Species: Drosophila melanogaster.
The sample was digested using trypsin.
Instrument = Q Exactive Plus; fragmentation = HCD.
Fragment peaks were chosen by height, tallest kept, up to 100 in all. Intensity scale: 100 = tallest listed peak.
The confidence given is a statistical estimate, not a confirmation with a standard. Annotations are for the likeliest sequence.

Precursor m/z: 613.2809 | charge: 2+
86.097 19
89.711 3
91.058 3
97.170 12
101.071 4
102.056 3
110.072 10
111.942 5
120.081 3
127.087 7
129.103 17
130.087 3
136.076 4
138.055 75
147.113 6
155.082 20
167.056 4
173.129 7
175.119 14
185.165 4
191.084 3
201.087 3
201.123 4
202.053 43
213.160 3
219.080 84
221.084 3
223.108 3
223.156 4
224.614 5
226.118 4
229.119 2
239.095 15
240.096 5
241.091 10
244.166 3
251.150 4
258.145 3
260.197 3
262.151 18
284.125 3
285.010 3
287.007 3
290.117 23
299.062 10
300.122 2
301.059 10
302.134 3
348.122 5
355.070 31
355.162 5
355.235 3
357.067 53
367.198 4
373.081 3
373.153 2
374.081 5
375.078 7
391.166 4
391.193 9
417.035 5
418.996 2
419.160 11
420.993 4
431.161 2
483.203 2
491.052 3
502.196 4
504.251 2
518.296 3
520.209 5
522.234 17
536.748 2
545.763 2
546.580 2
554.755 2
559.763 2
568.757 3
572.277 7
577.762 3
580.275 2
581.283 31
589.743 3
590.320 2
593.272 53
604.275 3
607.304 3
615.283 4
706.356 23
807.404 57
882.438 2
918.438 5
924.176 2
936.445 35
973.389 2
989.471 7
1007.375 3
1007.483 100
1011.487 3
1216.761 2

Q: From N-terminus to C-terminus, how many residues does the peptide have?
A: The peptide has 11 residues.

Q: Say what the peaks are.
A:
m/z 175.119: y1 +R
m/z 262.151: y2 +S
m/z 391.193: y3 +E
m/z 522.234: y4 +M
m/z 593.272: y5 +A
m/z 706.356: y6 +I
m/z 807.404: y7 +T
m/z 936.445: y8 +E
m/z 1007.483: y9 +A
m/z 577.762: y10^2 +M[Oxidation]
m/z 219.080: b2 +AM[Oxidation]
m/z 290.117: b3 +A
m/z 419.160: b4 +E
m/z 520.209: b5 +T
m/z 918.438: y8-18
m/z 989.471: y9-18
m/z 545.763: y10-64^2
m/z 568.757: y10-18^2
m/z 155.082: b2-64
m/z 226.118: b3-64
m/z 355.162: b4-64
m/z 502.196: b5-18
m/z 615.283: b6-18
m/z 191.084: a2
m/z 391.166: a4
m/z 581.283: prec-64^2
m/z 604.275: prec-18^2
m/z 201.087: int(AE)
m/z 284.125: int(AET-18)
m/z 302.134: int(AET)
m/z 348.122: int(M[Oxidation]AE)
m/z 86.097: immonium L/I
m/z 102.056: immonium E

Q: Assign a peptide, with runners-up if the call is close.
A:
1) AM[Oxidation]AETIAMESR, probability 0.99

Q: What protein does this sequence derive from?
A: 3-dehydrosphinganine reductase (Kdsr, Q9VBU5), residues 198 to 208.